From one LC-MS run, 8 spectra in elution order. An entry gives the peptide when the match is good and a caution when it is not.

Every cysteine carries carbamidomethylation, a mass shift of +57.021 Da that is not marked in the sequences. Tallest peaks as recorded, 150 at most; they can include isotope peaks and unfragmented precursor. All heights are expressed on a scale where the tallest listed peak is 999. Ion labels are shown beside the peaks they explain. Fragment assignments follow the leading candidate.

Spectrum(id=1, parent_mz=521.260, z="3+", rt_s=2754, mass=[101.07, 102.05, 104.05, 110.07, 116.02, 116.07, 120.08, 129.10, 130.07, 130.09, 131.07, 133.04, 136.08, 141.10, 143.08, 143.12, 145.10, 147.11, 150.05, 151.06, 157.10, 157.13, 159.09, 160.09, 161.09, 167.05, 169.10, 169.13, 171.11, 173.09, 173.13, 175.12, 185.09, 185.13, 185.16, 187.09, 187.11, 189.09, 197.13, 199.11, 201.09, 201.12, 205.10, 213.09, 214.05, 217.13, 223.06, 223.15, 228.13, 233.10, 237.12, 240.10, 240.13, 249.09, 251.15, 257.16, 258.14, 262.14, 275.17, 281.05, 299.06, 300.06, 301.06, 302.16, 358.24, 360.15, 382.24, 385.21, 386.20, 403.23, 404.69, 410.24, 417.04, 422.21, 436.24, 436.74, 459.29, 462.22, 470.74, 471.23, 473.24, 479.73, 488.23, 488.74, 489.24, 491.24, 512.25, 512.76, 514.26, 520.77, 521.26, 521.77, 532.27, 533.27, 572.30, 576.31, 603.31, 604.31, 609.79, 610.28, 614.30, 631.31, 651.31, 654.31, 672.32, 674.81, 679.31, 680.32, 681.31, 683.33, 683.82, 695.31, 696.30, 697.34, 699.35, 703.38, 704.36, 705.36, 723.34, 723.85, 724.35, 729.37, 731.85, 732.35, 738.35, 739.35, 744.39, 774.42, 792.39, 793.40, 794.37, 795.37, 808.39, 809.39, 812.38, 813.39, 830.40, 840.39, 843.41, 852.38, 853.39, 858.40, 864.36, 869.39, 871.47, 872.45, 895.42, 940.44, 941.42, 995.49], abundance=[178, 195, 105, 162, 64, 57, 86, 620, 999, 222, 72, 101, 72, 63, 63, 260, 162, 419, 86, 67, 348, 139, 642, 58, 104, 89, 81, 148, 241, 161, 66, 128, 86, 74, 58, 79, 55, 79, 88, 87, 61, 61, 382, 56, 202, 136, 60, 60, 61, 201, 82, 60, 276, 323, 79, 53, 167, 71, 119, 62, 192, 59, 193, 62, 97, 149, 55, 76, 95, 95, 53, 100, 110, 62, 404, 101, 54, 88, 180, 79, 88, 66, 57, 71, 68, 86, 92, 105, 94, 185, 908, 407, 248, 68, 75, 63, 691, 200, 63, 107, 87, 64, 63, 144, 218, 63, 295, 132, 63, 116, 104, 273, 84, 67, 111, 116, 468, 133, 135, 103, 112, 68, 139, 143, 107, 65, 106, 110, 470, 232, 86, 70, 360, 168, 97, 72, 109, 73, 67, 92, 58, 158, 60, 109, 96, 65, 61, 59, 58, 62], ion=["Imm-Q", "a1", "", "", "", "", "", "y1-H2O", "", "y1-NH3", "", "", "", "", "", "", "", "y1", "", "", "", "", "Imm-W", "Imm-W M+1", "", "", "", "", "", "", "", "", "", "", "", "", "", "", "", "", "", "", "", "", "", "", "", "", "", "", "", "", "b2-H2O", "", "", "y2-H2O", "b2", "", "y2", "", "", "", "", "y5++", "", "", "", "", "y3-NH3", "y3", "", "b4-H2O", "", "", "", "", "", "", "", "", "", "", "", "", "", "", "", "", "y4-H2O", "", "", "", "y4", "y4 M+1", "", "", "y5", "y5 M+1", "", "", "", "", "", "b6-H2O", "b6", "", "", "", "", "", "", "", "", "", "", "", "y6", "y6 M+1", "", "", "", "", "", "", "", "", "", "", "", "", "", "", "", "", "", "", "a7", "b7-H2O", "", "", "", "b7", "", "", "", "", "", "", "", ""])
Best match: EKAVEDWTAEQQK 0.90
Elemental formula: C67H104N18O25; Matched intensity: 27%; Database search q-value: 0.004

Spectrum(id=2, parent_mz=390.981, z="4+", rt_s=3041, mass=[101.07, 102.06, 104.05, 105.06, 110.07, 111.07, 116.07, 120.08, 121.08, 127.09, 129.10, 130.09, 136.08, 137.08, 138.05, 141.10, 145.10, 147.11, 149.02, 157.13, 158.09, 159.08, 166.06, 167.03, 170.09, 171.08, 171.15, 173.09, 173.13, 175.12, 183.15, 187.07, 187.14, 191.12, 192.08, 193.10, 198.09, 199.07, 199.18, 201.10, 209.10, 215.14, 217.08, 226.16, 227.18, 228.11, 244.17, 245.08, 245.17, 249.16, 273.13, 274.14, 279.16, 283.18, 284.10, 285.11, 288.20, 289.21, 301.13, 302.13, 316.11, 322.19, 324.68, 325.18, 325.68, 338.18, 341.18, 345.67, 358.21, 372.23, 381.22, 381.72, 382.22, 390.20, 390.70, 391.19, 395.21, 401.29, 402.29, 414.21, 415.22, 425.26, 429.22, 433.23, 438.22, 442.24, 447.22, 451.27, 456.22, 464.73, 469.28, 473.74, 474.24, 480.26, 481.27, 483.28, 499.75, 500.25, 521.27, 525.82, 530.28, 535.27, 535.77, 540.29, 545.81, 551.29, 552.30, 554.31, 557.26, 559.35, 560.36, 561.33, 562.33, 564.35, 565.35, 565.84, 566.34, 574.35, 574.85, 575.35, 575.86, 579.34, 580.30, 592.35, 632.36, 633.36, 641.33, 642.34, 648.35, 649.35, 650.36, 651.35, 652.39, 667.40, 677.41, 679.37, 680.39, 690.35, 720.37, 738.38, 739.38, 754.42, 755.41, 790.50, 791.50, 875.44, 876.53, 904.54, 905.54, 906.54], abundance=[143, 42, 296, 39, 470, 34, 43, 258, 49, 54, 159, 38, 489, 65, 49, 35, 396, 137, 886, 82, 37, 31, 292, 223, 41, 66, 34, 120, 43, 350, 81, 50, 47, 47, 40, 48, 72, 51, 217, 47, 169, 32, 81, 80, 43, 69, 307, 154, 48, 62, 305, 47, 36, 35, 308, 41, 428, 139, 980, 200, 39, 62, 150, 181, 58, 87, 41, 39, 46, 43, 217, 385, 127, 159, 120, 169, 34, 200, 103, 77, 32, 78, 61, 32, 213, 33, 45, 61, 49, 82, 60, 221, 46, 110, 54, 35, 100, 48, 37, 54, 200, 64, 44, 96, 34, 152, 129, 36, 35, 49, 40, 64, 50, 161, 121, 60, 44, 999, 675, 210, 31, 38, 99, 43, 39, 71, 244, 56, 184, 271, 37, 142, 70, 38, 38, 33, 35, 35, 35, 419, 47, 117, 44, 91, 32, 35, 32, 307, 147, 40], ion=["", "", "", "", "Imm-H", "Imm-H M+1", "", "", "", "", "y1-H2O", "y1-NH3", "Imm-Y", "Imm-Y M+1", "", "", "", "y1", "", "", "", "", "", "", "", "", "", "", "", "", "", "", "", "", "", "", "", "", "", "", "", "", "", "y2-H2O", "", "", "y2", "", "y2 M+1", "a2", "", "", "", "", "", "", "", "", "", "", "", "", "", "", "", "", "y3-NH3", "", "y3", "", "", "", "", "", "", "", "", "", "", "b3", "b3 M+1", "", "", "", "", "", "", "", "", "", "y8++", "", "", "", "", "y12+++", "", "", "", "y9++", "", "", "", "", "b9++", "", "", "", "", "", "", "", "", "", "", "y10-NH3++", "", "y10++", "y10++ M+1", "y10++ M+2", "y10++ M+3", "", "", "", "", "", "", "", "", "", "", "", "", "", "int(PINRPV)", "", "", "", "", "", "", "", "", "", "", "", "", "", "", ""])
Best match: LYHPINRPVINPK 0.99
Elemental formula: C73H117N21O17; Matched intensity: 22%; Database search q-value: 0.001
Probably co-isolated: TADELTDHLR, 3+, precursor 390.86. Ions: 173.09 = b2, 175.12 = y1, 288.20 = y2, 425.26 = y3, 540.29 = y4, 641.33 = y5, 754.42 = y6

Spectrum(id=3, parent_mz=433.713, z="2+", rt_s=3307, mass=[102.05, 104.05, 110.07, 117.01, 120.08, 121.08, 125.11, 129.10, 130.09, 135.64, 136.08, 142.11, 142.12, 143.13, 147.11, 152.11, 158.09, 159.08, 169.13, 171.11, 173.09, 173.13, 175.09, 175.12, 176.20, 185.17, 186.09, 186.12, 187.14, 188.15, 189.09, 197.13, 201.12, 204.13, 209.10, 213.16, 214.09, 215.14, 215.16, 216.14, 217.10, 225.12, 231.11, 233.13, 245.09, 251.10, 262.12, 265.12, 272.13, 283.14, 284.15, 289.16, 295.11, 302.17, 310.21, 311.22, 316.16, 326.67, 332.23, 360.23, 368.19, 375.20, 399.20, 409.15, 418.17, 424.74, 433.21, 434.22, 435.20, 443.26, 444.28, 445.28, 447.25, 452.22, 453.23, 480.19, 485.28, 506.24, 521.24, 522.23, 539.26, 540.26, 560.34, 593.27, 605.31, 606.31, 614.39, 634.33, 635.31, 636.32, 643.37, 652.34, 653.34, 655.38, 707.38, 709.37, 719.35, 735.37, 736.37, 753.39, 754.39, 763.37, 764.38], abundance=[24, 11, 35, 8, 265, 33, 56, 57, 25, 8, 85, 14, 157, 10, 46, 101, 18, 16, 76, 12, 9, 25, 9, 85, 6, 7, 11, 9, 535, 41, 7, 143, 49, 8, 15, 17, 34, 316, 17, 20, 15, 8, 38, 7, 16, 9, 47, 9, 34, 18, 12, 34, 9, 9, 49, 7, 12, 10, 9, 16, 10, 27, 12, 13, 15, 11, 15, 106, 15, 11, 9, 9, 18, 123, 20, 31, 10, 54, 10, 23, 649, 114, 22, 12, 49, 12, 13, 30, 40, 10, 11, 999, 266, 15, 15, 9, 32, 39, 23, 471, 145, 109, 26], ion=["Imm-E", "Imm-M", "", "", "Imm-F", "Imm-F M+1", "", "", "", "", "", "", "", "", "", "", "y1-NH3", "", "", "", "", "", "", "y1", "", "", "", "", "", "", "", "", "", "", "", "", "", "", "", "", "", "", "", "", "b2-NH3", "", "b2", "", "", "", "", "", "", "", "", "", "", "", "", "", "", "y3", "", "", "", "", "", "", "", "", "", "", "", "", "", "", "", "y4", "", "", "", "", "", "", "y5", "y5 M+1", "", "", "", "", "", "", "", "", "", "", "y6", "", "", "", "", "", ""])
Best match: FNVMAER 0.90
Elemental formula: C37H59N11O11S; Matched intensity: 10%; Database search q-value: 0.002
Probably co-isolated: FM[+15.9949]NAIM[+15.9949]LDGKK, 3+, precursor 433.89. Ions: 147.11 = y1, 332.23 = y3, 409.15 = b3, 480.19 = b4, 560.34 = y5, 707.38 = y6

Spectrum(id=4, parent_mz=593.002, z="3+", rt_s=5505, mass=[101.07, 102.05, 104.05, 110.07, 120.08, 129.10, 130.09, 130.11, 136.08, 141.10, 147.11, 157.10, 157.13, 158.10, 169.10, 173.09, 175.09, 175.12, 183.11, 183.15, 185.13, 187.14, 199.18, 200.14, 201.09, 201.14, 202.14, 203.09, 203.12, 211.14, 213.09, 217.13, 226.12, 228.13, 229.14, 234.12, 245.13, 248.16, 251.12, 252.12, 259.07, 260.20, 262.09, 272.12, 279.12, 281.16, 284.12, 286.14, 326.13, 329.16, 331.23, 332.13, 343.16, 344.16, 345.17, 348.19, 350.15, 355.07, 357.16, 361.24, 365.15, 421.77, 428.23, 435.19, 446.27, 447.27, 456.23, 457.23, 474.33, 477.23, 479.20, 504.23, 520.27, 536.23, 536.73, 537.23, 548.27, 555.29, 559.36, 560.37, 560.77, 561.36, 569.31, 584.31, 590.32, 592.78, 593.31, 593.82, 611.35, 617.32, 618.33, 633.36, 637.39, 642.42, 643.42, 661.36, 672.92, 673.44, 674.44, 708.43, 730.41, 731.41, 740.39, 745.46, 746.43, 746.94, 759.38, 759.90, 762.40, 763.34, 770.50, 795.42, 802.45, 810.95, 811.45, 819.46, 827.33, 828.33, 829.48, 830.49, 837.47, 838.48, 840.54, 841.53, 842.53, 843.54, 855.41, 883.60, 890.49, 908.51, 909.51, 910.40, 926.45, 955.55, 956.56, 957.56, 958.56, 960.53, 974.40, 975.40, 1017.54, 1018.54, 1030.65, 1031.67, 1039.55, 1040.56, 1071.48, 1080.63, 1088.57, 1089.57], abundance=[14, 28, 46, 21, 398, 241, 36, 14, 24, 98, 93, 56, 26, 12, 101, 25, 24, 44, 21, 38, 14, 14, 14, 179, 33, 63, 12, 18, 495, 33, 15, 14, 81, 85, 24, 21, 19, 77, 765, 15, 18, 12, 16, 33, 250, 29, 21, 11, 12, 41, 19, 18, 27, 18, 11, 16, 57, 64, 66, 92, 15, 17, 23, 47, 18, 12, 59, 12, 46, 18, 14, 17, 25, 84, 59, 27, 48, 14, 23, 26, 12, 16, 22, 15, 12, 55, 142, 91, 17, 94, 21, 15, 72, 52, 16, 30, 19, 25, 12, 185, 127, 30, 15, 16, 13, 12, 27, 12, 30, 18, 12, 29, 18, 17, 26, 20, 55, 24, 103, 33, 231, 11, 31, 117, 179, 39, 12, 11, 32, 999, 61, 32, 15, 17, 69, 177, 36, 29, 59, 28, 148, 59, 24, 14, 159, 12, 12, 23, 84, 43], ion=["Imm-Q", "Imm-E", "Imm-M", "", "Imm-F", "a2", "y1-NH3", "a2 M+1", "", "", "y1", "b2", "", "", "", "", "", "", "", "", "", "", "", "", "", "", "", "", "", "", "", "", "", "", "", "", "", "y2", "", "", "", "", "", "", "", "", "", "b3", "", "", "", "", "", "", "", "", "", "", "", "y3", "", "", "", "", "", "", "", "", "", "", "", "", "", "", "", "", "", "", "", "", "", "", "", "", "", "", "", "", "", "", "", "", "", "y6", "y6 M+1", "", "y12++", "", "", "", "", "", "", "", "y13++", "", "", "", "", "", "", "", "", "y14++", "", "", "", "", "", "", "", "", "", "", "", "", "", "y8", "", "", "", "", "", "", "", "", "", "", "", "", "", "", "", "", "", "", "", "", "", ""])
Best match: GVEM[+15.9949]QSVFLKPLAITK 0.90
Elemental formula: C81H137N19O23S; Matched intensity: 14%; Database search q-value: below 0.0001
Probably co-isolated: FMAEAYILTK, 2+, precursor 593.81. Ions: 279.12 = b2, 350.15 = b3, 474.33 = y4, 479.20 = b4, 637.39 = y5, 708.43 = y6, 837.47 = y7, 908.51 = y8, 1039.55 = y9

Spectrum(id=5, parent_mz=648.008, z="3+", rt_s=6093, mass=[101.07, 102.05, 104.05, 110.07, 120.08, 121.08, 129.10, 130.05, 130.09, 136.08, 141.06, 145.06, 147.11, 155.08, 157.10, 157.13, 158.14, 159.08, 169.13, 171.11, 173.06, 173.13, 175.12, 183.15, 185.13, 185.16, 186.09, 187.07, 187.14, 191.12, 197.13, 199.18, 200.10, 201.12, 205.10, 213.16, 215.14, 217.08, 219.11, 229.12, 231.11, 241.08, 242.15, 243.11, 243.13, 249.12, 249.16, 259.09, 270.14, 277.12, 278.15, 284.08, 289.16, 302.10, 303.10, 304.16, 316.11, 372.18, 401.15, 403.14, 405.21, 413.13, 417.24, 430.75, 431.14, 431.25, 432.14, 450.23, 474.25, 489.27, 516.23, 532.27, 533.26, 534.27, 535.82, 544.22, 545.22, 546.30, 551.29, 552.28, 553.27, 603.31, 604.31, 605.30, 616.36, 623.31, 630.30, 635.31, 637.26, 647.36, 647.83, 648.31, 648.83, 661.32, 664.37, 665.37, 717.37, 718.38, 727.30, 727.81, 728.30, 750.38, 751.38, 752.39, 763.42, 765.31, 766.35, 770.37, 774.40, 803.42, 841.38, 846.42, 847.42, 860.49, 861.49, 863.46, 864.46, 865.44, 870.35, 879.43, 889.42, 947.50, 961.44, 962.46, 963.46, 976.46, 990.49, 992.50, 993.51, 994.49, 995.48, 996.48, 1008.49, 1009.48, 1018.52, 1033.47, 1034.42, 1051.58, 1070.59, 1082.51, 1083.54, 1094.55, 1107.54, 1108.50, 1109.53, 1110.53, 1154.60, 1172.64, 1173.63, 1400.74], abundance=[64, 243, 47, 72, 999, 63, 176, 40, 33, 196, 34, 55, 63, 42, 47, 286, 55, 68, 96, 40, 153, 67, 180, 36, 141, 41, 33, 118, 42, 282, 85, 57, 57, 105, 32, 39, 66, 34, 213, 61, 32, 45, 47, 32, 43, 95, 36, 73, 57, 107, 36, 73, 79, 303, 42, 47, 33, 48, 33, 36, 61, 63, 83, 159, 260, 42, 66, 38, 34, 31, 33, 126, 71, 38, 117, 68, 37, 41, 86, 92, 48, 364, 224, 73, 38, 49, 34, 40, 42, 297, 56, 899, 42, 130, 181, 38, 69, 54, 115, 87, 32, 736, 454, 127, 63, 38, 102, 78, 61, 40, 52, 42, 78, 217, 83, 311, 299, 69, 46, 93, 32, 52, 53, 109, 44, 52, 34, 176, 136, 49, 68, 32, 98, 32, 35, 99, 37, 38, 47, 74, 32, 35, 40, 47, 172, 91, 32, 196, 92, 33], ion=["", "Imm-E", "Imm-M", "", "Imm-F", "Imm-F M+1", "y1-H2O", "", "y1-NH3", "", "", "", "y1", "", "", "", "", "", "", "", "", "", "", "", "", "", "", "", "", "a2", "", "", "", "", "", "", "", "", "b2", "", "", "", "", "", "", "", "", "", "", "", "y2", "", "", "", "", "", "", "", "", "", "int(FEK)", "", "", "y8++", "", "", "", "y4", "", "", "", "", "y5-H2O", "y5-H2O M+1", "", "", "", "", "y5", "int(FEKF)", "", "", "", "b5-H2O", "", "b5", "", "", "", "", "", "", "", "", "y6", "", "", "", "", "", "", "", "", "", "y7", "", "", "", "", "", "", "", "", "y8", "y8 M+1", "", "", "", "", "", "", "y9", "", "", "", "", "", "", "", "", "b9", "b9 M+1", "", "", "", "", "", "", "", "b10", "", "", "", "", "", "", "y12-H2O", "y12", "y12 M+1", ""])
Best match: FAFEKFPGASPVLTTAMK 0.99
Elemental formula: C92H140N20O24S; Matched intensity: 25%; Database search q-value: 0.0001
Probably co-isolated: DGEELFADIER, 2+, precursor 647.30. Ions: 173.06 = b2, 175.12 = y1, 302.10 = b3, 304.16 = y2, 431.14 = b4, 532.27 = y4, 603.31 = y5, 750.38 = y6, 863.46 = y7, 992.50 = y8

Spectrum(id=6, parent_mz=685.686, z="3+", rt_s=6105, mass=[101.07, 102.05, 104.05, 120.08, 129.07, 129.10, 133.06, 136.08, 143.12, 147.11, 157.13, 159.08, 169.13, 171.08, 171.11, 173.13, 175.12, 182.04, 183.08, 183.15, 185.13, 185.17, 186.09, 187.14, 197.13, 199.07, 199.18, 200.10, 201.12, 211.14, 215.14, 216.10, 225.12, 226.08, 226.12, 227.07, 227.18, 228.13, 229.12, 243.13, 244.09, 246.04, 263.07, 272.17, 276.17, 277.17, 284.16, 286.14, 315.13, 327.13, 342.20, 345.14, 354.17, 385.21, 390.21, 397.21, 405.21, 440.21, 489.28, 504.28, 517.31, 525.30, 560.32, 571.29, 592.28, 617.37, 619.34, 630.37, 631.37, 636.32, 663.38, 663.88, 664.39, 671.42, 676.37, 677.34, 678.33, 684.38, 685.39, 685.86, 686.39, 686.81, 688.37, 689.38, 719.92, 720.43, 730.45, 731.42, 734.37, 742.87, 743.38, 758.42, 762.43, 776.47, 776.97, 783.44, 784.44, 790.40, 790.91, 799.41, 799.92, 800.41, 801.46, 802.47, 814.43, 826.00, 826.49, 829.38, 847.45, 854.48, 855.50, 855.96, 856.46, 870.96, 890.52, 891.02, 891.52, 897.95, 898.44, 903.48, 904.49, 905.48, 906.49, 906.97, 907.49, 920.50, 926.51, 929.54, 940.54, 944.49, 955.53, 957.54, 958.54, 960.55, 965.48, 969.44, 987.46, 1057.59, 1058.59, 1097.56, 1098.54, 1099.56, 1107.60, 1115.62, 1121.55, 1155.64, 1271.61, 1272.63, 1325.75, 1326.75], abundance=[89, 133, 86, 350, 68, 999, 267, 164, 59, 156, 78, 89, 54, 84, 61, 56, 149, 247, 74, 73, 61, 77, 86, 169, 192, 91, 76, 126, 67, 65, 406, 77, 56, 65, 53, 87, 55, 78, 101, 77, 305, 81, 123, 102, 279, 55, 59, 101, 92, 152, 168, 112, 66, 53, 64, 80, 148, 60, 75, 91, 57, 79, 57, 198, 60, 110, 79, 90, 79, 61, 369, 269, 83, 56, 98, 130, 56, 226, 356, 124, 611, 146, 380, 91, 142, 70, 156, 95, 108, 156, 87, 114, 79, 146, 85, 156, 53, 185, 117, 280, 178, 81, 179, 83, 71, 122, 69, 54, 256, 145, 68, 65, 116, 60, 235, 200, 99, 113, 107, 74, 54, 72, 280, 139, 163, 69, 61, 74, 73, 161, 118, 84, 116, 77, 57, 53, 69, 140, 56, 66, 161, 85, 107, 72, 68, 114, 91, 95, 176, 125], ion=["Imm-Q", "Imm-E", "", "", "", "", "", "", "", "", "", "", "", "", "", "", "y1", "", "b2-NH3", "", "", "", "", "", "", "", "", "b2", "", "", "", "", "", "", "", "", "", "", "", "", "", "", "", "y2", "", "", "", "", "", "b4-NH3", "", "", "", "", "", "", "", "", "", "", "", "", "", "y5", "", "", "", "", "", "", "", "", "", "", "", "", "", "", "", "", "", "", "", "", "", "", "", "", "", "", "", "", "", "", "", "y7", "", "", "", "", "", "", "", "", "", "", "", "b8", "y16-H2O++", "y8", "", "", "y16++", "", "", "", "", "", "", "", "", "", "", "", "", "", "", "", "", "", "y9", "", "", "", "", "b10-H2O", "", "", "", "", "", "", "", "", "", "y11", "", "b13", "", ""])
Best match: AQGSEENIASLTAVINANPR 0.90
Elemental formula: C85H143N27O32; Matched intensity: 11%; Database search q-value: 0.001
Probably co-isolated: FKEVILPLADKLGAAVGASR, 3+, precursor 685.74. Ions: 276.17 = b2, 390.21 = y4, 405.21 = b3, 489.28 = y5, 504.28 = b4, 617.37 = b5, 688.37 = y8, 730.45 = b6, 801.46 = y9, 1115.62 = y12, 1325.75 = y14

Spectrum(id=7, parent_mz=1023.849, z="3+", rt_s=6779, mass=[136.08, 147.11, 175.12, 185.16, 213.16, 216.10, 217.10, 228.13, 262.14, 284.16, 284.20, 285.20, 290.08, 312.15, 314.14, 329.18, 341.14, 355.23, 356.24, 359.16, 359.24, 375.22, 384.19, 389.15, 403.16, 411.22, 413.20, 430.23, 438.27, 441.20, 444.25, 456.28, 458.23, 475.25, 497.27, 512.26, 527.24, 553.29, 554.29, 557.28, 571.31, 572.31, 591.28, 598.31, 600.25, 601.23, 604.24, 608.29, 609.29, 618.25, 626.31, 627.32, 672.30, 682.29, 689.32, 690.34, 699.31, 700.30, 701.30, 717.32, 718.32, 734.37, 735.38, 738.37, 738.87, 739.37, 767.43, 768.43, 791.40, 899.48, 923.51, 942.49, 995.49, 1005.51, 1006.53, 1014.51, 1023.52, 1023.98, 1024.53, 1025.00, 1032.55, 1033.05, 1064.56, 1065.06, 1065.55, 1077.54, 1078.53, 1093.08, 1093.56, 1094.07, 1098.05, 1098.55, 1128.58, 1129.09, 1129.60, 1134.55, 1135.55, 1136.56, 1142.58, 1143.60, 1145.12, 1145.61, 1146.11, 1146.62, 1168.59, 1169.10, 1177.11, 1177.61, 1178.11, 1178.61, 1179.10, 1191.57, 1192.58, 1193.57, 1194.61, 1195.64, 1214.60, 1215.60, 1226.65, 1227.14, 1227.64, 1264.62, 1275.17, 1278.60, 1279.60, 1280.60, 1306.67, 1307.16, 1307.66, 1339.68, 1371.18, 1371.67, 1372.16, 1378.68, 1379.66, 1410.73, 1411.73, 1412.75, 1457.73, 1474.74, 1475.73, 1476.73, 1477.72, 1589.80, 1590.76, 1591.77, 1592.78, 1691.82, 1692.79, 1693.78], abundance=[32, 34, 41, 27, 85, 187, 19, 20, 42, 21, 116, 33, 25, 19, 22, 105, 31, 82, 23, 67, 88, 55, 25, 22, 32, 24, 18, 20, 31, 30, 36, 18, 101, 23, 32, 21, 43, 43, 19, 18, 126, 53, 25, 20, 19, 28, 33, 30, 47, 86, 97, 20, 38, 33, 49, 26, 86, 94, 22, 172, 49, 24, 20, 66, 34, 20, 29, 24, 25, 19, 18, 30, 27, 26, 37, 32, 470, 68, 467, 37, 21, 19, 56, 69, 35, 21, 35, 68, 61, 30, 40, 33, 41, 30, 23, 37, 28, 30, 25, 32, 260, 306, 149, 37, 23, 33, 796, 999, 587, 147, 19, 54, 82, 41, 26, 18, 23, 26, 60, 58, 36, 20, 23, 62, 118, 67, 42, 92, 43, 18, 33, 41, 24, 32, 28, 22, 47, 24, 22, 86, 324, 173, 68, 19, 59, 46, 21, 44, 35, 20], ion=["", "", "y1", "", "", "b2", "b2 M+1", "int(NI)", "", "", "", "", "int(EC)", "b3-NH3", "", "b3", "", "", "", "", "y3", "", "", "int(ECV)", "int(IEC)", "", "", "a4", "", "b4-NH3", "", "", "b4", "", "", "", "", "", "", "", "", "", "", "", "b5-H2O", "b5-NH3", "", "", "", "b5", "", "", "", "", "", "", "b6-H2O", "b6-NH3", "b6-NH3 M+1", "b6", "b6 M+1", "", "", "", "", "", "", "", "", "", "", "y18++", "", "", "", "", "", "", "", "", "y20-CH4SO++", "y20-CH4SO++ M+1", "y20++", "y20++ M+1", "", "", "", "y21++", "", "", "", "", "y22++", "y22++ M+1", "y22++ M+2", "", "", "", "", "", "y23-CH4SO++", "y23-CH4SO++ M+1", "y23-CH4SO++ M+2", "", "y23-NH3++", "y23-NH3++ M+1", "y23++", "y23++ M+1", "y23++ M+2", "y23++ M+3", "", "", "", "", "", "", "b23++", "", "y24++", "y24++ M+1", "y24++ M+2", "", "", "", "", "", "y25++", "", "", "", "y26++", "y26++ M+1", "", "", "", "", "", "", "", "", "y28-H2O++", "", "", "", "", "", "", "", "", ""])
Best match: TNIECVPAGPFSGPM[+15.9949]VVSMRPLAPADAIR 0.75; or TNIECVPAGPFSGPMVVSM[+15.9949]RPLAPADAIR 0.10
The peaks do not settle the modification site.

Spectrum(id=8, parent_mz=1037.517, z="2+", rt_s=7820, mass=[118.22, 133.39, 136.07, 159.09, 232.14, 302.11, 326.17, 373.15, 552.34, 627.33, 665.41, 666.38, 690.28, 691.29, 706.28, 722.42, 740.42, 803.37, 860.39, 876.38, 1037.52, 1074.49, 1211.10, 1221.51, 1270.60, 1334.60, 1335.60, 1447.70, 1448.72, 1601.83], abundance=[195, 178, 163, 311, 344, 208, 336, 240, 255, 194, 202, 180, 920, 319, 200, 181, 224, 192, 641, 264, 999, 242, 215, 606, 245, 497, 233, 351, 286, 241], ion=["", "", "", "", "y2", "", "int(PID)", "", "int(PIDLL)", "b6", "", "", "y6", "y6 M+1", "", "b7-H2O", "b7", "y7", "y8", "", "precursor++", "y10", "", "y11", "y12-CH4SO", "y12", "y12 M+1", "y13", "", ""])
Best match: STPIDLLIM[+15.9949]DVGLPDMDGR 0.90
Elemental formula: C88H148N22O31S2; Matched intensity: 70%; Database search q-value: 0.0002

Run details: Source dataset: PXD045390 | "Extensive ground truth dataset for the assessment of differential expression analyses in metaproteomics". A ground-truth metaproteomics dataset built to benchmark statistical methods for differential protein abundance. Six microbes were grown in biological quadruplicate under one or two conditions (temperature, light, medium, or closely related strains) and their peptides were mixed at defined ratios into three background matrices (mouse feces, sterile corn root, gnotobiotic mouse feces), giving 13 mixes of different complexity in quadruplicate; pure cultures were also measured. FASP (pure cultures, matrix 1) or S-Trap (matrices 2, 3) lysis and tryptic digestion, C18 desalting; peptides mixed at defined ratios; 1 µg on 75 cm C18 nanoLC, 140 min gradient, Orbitrap Exploris 480 DDA top15. For digestion, trypsin was used. Instrument = Orbitrap Exploris 480; fragmentation = HCD.